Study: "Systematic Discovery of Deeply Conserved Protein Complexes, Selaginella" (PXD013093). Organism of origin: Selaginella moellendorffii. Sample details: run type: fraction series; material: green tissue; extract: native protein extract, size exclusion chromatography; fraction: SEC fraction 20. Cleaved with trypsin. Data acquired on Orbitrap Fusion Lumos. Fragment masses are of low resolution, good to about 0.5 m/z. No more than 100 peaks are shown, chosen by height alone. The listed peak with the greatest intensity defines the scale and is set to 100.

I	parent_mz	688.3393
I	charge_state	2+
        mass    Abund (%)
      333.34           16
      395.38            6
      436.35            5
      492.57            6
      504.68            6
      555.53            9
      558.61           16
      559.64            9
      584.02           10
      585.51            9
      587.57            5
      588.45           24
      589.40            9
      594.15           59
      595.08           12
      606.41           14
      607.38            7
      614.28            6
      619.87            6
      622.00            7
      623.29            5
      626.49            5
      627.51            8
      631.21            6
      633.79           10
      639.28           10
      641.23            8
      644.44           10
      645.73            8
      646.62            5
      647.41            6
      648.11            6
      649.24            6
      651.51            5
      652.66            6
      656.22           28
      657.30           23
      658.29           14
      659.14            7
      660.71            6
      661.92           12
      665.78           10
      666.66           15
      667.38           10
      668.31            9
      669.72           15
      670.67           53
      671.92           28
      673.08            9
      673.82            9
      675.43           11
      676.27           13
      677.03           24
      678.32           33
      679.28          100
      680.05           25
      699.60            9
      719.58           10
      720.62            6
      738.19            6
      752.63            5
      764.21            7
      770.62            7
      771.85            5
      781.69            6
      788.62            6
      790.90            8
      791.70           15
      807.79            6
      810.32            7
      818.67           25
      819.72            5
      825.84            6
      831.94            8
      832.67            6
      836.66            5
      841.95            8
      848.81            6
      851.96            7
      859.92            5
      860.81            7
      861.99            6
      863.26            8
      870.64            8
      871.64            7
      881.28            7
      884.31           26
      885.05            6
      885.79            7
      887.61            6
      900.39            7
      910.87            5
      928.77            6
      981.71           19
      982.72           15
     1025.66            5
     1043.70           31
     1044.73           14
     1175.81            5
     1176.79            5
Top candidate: AEGHYVIASDWK (prob. 99%)
Chemical formula: C63H90N16O19
Theoretical neutral mass: 1374.6568 Da
Explained intensity: 28%
Bond coverage: 7 of 11
Precursor neutral mass: 1374.664 Da
Assigned peaks:
y2+ 333.34
b4+ 395.38
b5+ 558.61
y5-H2O+ or y10++ 588.45
y5+ 606.41
y5+ isotope 607.38
precursor-H2O++ 679.28
y6+ 719.58
b7-H2O+ 752.63
b7+ 770.62
y7+ 818.67
y7+ isotope 819.72
b9+ 928.77
y8+ 981.71
y8+ isotope 982.72
b10-H2O+ 1025.66
b10+ 1043.70
b10+ isotope 1044.73
y10+ 1175.81